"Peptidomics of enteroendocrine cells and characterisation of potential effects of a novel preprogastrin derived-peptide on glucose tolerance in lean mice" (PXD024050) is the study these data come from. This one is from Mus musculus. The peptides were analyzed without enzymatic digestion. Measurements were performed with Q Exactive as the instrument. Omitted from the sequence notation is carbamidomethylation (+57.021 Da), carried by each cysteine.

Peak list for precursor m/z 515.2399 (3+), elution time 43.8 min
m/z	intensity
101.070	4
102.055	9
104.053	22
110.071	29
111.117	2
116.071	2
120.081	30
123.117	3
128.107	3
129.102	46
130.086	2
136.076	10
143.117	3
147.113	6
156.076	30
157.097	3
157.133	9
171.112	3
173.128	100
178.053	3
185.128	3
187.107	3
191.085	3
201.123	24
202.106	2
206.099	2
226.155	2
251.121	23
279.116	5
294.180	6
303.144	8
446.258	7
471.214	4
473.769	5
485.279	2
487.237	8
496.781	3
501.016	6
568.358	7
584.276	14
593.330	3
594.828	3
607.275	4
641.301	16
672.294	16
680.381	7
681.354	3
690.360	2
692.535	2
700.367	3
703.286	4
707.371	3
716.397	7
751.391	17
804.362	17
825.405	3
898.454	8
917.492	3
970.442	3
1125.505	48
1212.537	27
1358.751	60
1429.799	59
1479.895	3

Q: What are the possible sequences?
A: SLMSPSHYGPPSFH
Probability correct: 99%
Close rivals: n/a

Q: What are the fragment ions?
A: 104.053 (immonium M), 110.071 (immonium H), 120.081 (immonium F), 136.076 (immonium Y), 156.076 (y1), 173.128 (a2), 201.123 (b2), 303.144 (y2), 471.214 (y8++), 584.276 (y5), 641.301 (y6), 672.294 (y12++), 804.362 (y7), 1125.505 (y10), 1212.537 (y11)

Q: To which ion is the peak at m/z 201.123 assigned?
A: The ion b2 accounts for m/z 201.123: the first 2 residues (SL), charge 1+.

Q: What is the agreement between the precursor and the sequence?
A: m/z (calc) = 515.2381; error = +3.4 ppm.